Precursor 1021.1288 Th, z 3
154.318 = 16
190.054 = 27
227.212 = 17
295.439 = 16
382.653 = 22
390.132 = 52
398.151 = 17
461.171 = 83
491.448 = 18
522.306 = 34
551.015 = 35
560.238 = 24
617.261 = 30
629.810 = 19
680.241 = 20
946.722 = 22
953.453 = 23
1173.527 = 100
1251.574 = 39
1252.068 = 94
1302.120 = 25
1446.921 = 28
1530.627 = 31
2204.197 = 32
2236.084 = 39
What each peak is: 190.054 -> b1 | 390.132 -> b3 | 461.171 -> b4 | 522.306 -> y4 | 560.238 -> b5 | 617.261 -> b6 | 1173.527 -> y23^2 | 1251.574 -> y25^2 | 1252.068 -> y25^2 iso1
Likeliest peptide: (ac)-M(ox)EAAVGVPDGGDQGGAGPREDATPMDAYLR
Probability correct: 0.60
Neutral mass: 3060.365 Da

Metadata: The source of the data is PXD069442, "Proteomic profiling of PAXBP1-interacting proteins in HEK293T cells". The biological material was derived from Homo sapiens. The study maps the protein interaction network of the spliceosome assembly factor PAXBP1 in HEK293T cells to understand how it mediates spliceosome assembly and alternative splicing. The sample: strain: HEK293T; material: cells; extract: in-gel tryptic digest of gel slices. Digest: trypsin. Instrument used: Orbitrap Fusion. Fragmentation used: HCD.